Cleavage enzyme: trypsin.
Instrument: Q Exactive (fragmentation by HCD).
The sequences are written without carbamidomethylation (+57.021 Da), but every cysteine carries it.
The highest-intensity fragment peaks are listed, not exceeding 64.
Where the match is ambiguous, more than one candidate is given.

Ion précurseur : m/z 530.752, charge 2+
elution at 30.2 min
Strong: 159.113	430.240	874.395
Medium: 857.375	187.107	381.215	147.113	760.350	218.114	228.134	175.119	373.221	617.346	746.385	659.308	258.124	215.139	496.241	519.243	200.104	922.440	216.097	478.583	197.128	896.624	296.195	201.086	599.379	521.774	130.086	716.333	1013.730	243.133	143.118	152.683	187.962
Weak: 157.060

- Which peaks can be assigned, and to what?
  {"y1": 147.113, "y3": 381.215, "y4": 496.241, "y5": 659.308, "y6": 760.350, "y7": 874.395, "b2": 187.107, "y1-NH3": 130.086, "y7-NH3": 857.375, "a2": 159.113, "NT internal": 216.097}

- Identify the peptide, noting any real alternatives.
  SVNTYDYAK
Confidence in the match: very high

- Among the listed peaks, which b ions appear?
  b2.

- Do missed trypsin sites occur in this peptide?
  Missed cleavages: none.

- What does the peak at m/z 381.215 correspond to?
  m/z 381.215 is due to y3, that is, the last 3 residues (YAK), charge 1+.

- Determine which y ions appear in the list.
  y1, y3, y4, y5, y6 and y7.